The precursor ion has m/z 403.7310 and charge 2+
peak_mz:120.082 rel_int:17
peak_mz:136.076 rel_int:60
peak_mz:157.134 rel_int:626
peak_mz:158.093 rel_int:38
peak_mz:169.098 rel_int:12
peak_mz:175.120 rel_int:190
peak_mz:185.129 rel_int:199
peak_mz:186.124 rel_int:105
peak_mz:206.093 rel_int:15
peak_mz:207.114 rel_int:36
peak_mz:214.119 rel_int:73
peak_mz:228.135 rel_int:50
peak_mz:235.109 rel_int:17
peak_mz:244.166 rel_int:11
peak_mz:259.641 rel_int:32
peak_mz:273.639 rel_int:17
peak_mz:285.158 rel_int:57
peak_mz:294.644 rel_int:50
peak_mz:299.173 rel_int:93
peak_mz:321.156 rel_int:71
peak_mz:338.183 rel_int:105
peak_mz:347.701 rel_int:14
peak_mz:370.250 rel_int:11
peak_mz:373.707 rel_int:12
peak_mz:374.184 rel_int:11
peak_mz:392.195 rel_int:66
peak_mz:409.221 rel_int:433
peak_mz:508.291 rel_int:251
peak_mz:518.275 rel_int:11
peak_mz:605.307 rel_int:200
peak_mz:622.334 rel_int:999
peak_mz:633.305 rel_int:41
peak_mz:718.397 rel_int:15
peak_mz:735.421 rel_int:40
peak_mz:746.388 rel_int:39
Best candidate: ALNVAYR
Confidence: very high, 99%
Chemical formula: C36H59N11O10
Explained intensity: 93%
Protein match: Interleukin enhancer-binding factor 2 (ILF2, Q12905)
Location: 263-269
Species: Homo sapiens
Order taken from the database: none
Ions assigned:
peak_mz:120.082 rel_int:17 assignment:unassigned
peak_mz:136.076 rel_int:60 assignment:Imm-Y
peak_mz:157.134 rel_int:626 assignment:a2
peak_mz:158.093 rel_int:38 assignment:y1-NH3
peak_mz:169.098 rel_int:12 assignment:unassigned
peak_mz:175.120 rel_int:190 assignment:y1
peak_mz:185.129 rel_int:199 assignment:b2
peak_mz:186.124 rel_int:105 assignment:internal-NV-CO
peak_mz:206.093 rel_int:15 assignment:unassigned
peak_mz:207.114 rel_int:36 assignment:internal-AY-CO
peak_mz:214.119 rel_int:73 assignment:internal-NV
peak_mz:228.135 rel_int:50 assignment:internal-LN
peak_mz:235.109 rel_int:17 assignment:internal-AY
peak_mz:244.166 rel_int:11 assignment:unassigned
peak_mz:259.641 rel_int:32 assignment:unassigned
peak_mz:273.639 rel_int:17 assignment:unassigned
peak_mz:285.158 rel_int:57 assignment:internal-NVA
peak_mz:294.644 rel_int:50 assignment:unassigned
peak_mz:299.173 rel_int:93 assignment:b3
peak_mz:321.156 rel_int:71 assignment:y2-NH3
peak_mz:338.183 rel_int:105 assignment:y2
peak_mz:347.701 rel_int:14 assignment:unassigned
peak_mz:370.250 rel_int:11 assignment:unassigned
peak_mz:373.707 rel_int:12 assignment:unassigned
peak_mz:374.184 rel_int:11 assignment:unassigned
peak_mz:392.195 rel_int:66 assignment:y3-NH3
peak_mz:409.221 rel_int:433 assignment:y3
peak_mz:508.291 rel_int:251 assignment:y4
peak_mz:518.275 rel_int:11 assignment:unassigned
peak_mz:605.307 rel_int:200 assignment:y5-NH3
peak_mz:622.334 rel_int:999 assignment:y5
peak_mz:633.305 rel_int:41 assignment:unassigned
peak_mz:718.397 rel_int:15 assignment:y6-NH3
peak_mz:735.421 rel_int:40 assignment:y6
peak_mz:746.388 rel_int:39 assignment:unassigned

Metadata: The biological source of the sample is Homo sapiens. Peptide fragmentation: HCD.